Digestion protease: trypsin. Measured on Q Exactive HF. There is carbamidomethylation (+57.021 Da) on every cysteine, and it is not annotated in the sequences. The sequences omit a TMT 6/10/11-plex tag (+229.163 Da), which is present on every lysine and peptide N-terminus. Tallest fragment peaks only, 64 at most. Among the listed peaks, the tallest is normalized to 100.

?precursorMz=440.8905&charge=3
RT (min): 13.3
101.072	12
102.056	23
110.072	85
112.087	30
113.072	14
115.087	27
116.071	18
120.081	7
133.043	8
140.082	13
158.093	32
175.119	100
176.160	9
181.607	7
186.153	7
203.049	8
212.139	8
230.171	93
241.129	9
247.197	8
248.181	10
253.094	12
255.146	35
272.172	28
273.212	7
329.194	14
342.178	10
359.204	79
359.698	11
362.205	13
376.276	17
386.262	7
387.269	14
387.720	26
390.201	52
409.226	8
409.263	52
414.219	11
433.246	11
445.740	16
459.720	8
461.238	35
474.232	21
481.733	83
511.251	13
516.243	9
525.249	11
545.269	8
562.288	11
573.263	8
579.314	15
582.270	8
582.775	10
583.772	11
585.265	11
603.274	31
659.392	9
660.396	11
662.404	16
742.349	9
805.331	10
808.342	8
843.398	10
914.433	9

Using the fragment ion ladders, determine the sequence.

With m/z 440.8905 and charge 3+, the precursor has a neutral mass of 1319.650 Da.

y series | from C-terminus | start H2O + H+ (19.018):
y1 175.119: +156.101 = R
y2 272.172: +97.053 = P
y3 359.204: +87.032 = S
y4 474.232: +115.028 = D
y5 603.274: +129.042 = E
Remaining mass between the last y ion and MH+: 717.38 = an open gap

b-ion series, N-terminus onward, starting at 1.007 (a proton):
b1 390.201: +389.194 = C(+57.02) with the terminal +229.16
b2 461.238: +71.037 = A
b3 562.288: +101.050 = T

b 562.288 plus y 603.274 differs from the neutral mass plus two protons by 156.10 = R

This spectrum was matched to CATREDSPR, which has a computed mass of 1319.645 Da.

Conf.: almost certain, 99%
Assigned peaks:
* 175.12 = y(1)
* 230.17 = intact tag
* 481.73 = b(6) 2+
* 359.20 = y(3)
* 390.20 = b(1)
* 461.24 = b(2)
* 255.15 = y(2)-NH3
* 158.09 = y(1)-NH3
* 603.27 = y(5)
* 112.09 = imm R-NH3
* 272.17 = y(2)
* 102.06 = imm E
* 474.23 = y(4)
* 329.19 = internal ATR
* 362.21 = a(1)
* 359.70 = b(4) 2+
* 585.27 = y(5)-H2O
* 433.25 = a(2)
* 562.29 = b(3)
* 525.25 = b(7) 2+
* 843.40 = y(7)-NH3
* 342.18 = y(3)-NH3
* 516.24 = b(7)-H2O 2+
* 742.35 = y(6)-NH3
* 914.43 = y(8)-NH3
* 133.04 = imm C(cam)